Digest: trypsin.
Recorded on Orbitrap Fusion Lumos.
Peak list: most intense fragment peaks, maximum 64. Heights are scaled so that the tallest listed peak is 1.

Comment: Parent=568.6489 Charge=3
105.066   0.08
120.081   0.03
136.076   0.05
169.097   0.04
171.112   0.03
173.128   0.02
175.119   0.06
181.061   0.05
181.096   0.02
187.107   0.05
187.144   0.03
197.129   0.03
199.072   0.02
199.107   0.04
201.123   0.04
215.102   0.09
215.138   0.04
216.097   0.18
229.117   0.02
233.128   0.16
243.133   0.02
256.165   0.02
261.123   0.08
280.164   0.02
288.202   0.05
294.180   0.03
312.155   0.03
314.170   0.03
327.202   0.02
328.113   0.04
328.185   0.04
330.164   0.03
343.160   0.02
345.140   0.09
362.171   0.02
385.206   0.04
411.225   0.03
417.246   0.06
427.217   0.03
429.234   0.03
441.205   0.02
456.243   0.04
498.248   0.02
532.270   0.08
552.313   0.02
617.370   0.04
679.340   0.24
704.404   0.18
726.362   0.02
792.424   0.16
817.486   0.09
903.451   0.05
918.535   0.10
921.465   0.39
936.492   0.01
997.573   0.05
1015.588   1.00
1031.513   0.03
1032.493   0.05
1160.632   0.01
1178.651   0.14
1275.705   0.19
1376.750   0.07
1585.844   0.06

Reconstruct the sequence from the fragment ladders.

At charge 3+, a precursor m/z of 568.6489 gives a neutral mass of 1702.925 Da.

y series, read from the C-terminus, starting from water plus a proton (19.018):
y1 175.119: +156.101 = R
y ion 617.370: +442.251 = an open gap
y ion 704.404: +87.034 = S
y ion 817.486: +113.082 = L/I
y ion 918.535: +101.049 = T
y ion 1015.588: +97.053 = P
y ion 1178.651: +163.063 = Y
y ion 1275.705: +97.054 = P
y ion 1376.750: +101.045 = T
Whole peptide (MH+) minus the last y ion: 327.18 = an open gap

b ions, from the N-terminus, starting at a proton (1.007):
b2 215.102: +214.095 = a gap that fits D + V (order open)
b3 328.185: +113.083 = L/I
b4 429.234: +101.049 = T

The steps fix {214.095}LTPYPTLS{442.251}R, where a mass stands for residues that they leave open. Read L as L or I.

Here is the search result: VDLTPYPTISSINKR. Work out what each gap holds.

VD accounts for the 214.095 gap (calc. 214.095).
SINK accounts for the 442.251 gap (calc. 442.254).
The whole peptide comes to 1702.925 Da, against 1702.925 measured.

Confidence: confident, 99%
Matched peaks: 1015.588 (y9); 1275.705 (y11); 704.404 (y6); 233.128 (PY-CO internal); 1178.651 (y10); 918.535 (y8); 215.102 (b2); 817.486 (y7); 261.123 (PY internal); 1376.750 (y12); 175.119 (y1); 187.107 (a2); 997.573 (y9-H2O); 136.076 (immonium Y); 199.107 (TP internal); 201.123 (IS internal); 328.185 (b3); 617.370 (y5); 215.138 (LT internal); 427.217 (DLTP internal); 411.225 (b4-H2O); 330.164 (DLT internal); 171.112 (TP-CO internal); 197.129 (LT-H2O internal); 429.234 (b4); 187.144 (LT-CO internal); 312.155 (DLT-H2O internal); 229.117 (DL internal); 181.096 (TP-H2O internal); 362.171 (TPY internal); 173.128 (IS-CO internal); 1160.632 (y10-H2O)
Likely co-fragmented peptide: SQELFDEIR, charge 2, m/z 568.78; its peaks: 216.097 (b2); 288.202 (y2); 345.140 (b3); 417.246 (y3); 532.270 (y4); 679.340 (y5); 792.424 (y6); 921.465 (y7)